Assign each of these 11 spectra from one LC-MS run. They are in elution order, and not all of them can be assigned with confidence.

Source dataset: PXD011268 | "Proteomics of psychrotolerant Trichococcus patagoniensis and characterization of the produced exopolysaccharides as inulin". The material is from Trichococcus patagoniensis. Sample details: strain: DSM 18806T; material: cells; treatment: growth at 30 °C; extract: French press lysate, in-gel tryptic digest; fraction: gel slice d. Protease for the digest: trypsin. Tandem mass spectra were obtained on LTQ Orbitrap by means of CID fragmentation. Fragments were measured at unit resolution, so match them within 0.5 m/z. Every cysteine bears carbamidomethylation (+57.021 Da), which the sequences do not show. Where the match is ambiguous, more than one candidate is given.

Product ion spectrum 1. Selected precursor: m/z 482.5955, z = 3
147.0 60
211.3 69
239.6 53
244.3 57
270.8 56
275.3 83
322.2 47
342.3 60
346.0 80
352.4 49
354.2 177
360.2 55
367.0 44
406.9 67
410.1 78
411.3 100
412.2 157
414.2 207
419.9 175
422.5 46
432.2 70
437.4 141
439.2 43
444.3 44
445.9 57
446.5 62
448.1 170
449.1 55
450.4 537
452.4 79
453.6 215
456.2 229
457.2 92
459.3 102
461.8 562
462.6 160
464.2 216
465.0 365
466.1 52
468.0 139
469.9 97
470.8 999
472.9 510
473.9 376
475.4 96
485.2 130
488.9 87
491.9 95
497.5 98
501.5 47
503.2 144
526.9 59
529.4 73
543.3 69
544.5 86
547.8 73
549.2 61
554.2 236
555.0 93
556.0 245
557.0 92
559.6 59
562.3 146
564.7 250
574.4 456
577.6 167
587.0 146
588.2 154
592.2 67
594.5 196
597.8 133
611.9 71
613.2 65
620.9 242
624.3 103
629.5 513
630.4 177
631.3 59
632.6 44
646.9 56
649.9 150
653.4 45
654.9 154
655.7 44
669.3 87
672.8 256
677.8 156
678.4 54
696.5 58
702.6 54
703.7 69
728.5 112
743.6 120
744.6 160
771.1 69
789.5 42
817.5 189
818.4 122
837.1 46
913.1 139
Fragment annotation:
147.0  y1 +K
275.3  y2 +Q
346.0  y3 +A
574.4  y5 +NN
465.0  y8^2+ +NLK
629.5  y11^2+ +EKA
672.8  y12^2+ +S
744.6  b7
Candidates, best first:
#1 TSEKANLKNNAQK	95%

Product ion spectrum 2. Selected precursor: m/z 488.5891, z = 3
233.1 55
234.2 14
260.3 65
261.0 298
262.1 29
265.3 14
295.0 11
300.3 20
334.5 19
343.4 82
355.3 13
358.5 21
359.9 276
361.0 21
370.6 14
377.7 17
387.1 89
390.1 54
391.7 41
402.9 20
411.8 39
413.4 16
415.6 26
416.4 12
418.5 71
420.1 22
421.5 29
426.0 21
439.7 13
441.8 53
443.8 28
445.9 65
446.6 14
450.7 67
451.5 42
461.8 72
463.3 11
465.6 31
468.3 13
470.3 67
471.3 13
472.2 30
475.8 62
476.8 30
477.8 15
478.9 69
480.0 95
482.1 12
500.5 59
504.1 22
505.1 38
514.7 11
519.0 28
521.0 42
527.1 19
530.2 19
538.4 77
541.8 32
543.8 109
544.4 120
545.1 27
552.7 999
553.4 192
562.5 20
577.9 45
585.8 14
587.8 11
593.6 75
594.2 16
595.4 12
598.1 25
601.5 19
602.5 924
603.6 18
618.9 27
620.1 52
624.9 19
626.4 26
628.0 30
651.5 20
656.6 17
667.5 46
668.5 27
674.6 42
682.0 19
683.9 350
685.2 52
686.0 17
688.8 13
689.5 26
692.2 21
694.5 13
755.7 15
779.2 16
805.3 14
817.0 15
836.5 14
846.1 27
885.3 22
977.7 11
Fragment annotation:
685.2  y6
343.4  y6^2+
411.8  y7^2+ +H
475.8  y8^2+ +Q
552.7  y10^2+ +PG
602.5  y11^2+ +V
683.9  y12^2+ +Y
261.0  b2 +PY
359.9  b3 +V
233.1  a2
361.0  b3 isotope
686.0  y6 isotope
Candidates, best first:
#1 PYVPGQHGPNNRK	90%

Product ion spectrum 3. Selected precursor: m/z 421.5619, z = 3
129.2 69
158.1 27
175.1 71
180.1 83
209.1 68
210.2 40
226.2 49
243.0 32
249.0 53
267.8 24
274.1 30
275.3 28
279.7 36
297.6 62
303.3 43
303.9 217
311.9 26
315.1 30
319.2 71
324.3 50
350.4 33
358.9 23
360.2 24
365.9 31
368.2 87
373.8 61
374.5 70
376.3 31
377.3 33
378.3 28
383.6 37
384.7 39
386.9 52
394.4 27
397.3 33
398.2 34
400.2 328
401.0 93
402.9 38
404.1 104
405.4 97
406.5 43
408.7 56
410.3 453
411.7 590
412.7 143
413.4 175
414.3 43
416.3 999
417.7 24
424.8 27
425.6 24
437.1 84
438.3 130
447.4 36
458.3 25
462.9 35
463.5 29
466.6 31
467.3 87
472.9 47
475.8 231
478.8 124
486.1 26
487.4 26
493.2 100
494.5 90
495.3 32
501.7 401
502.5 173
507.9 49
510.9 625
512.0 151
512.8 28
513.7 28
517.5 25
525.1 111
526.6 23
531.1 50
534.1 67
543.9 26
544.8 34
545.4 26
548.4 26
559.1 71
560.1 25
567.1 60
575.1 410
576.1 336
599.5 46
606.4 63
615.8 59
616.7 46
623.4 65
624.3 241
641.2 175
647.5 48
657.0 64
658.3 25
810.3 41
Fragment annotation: no ion series assigned
Candidates, best first: none found

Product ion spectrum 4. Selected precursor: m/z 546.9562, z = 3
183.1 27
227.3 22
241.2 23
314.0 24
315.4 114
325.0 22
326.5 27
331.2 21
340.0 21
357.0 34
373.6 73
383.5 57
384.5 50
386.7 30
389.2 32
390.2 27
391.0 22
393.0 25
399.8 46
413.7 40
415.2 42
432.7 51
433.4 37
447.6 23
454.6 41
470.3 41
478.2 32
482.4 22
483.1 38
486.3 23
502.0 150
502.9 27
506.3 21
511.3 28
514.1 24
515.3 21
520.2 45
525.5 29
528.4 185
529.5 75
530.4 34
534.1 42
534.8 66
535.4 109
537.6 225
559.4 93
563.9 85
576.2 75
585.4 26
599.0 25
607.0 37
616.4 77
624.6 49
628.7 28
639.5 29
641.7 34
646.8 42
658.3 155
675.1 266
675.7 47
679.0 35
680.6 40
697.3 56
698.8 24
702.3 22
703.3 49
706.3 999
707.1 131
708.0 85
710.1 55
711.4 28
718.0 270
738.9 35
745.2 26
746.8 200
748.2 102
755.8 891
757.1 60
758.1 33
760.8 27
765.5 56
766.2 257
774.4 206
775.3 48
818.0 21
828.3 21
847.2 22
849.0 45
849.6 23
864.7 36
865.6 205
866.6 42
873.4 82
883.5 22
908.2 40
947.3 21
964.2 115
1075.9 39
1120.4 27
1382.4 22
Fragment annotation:
766.2  y6
865.6  y7 +V
433.4  y7^2+
755.8  y14^2+
559.4  b6
774.4  b8 +SK
873.4  b9 +V
748.2  y6-H2O
718.0  y13-H2O^2+
775.3  b8 isotope
866.6  y7 isotope
Candidates, best first:
#1 EGSATISKVNYRGEK	35%

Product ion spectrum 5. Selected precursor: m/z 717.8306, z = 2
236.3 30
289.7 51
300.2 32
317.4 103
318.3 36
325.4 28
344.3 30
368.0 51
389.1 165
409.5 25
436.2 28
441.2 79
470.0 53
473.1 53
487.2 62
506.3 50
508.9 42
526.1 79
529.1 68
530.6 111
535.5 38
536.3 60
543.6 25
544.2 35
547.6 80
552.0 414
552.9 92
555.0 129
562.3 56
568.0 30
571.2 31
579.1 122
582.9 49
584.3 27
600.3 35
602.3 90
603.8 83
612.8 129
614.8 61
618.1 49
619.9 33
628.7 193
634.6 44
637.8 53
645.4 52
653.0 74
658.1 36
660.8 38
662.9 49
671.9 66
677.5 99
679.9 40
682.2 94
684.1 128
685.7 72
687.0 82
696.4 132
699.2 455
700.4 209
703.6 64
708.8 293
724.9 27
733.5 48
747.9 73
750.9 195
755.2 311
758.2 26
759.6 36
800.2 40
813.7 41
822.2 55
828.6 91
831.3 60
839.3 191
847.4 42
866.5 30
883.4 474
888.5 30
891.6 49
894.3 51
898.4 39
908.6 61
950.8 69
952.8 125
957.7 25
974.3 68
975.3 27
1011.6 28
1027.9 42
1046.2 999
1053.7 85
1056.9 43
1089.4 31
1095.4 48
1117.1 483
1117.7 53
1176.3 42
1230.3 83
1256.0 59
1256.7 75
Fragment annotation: no ion series assigned
Candidates, best first: unassigned

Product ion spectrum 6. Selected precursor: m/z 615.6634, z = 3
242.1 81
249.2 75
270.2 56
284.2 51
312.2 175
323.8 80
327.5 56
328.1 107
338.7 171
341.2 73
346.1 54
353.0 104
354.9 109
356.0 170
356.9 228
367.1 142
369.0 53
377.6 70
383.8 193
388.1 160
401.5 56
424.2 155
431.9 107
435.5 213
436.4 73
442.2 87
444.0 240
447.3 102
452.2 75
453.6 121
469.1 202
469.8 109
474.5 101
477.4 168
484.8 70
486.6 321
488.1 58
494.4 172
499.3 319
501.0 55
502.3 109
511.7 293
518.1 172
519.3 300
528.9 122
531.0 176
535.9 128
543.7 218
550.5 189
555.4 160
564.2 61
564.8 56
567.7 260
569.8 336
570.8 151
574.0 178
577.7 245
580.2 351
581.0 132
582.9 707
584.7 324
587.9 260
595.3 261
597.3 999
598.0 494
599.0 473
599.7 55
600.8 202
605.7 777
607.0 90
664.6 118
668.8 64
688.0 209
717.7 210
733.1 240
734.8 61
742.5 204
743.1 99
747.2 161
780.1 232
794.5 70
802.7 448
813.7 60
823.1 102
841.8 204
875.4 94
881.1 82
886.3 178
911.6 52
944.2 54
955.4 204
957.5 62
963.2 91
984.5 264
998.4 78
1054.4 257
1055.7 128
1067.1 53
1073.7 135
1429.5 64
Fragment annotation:
431.9  y4
519.3  y5 +S
424.2  y8^2+ +LSQ
502.3  y10^2+ +VG
802.7  y15^2+
242.1  b2 +LQ
356.9  b3 +D
998.4  b9
499.3  b9^2+
599.7  b11^2+ +LS
743.1  b14^2+ +QSA
501.0  y5-H2O
452.2  b4-H2O
Candidates, best first:
#1 LQDLEDKVGLSQSAVSR	70%

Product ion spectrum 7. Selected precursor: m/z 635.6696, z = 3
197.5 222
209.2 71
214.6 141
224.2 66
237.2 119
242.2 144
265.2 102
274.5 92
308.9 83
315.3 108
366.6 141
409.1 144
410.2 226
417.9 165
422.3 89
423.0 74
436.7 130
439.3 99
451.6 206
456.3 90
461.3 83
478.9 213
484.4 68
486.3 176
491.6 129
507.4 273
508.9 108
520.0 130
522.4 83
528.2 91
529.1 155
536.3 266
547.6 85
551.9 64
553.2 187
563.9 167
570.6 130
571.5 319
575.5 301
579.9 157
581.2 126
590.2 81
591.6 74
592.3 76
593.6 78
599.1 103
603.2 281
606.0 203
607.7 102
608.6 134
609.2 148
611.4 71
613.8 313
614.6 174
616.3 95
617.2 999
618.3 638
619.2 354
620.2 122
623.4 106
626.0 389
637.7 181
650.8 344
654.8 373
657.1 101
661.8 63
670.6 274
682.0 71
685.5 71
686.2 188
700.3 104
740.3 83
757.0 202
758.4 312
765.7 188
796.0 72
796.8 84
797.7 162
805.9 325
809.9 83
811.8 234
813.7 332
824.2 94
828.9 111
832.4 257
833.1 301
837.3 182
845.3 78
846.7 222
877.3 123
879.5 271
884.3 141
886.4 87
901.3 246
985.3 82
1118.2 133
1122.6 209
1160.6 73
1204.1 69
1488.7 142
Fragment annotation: no ion series assigned
Candidates, best first: no peptide assigned

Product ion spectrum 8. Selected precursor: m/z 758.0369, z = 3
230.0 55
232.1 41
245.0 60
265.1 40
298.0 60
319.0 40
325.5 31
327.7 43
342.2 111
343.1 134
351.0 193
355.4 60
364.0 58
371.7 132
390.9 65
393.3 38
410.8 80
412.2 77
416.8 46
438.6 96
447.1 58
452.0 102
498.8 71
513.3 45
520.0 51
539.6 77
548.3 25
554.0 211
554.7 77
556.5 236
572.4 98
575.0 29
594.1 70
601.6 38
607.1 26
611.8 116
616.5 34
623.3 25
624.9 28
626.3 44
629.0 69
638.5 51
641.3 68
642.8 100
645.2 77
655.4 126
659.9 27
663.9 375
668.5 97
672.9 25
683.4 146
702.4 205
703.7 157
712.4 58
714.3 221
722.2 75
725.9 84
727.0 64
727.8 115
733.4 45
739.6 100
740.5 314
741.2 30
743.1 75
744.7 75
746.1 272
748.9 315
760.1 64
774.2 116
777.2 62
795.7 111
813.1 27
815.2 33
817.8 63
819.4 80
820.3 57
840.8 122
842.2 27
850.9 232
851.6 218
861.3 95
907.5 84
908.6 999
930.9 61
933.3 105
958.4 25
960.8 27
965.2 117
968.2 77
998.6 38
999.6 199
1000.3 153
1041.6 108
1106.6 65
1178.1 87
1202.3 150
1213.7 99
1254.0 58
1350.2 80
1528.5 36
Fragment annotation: no ion series assigned
Candidates, best first: unidentified

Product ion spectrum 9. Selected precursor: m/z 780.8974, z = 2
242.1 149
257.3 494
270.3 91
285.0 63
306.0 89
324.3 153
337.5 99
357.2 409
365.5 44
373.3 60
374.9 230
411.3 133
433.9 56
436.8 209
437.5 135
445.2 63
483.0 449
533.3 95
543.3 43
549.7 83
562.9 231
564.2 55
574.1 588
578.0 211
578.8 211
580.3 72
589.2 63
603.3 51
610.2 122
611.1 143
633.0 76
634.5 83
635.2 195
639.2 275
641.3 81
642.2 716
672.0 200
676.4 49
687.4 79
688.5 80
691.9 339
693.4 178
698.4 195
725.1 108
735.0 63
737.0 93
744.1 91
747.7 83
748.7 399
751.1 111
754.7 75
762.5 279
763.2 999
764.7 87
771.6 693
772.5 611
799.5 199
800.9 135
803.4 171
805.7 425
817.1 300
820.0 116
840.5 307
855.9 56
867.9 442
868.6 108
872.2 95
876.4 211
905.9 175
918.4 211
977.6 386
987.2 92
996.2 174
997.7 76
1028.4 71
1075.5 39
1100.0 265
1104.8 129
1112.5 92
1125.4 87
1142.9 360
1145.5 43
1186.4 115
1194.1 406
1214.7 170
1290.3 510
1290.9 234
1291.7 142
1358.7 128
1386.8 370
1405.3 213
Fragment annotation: no ion series assigned
Candidates, best first: none found

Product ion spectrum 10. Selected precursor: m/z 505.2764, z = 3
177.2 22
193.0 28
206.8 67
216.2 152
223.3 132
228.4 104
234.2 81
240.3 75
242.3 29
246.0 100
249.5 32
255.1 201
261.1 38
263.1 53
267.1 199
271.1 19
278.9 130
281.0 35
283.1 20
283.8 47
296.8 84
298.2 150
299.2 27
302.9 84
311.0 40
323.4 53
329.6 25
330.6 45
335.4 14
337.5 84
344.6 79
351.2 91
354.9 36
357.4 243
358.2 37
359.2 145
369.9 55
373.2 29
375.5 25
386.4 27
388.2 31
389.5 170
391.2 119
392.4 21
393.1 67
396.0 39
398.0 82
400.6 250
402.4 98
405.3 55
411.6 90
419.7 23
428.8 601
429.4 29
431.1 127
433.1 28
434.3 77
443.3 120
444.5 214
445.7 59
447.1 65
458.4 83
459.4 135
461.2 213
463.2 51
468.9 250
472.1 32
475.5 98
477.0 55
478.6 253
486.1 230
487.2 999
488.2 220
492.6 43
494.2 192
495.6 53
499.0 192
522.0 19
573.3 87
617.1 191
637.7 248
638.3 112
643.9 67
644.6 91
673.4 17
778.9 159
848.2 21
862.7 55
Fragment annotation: no ion series assigned
Candidates, best first: unassigned

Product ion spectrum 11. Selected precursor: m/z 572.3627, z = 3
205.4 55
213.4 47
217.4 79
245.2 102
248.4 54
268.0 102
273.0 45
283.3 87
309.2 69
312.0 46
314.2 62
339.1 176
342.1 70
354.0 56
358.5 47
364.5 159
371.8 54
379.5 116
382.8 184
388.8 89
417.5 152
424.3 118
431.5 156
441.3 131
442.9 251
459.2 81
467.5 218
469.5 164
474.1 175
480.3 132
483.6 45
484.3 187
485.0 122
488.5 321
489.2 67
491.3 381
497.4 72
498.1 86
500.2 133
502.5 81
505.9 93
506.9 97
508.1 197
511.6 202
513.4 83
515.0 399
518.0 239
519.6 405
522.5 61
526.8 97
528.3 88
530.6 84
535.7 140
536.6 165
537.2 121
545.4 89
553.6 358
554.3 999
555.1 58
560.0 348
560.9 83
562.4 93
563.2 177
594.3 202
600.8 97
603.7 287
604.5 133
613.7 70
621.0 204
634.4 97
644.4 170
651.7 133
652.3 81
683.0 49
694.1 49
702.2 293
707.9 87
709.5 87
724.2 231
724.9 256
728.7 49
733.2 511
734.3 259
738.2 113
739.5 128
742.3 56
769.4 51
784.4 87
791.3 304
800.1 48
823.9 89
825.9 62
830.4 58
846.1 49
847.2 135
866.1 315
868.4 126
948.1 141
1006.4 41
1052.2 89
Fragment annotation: no ion series assigned
Candidates, best first: unidentified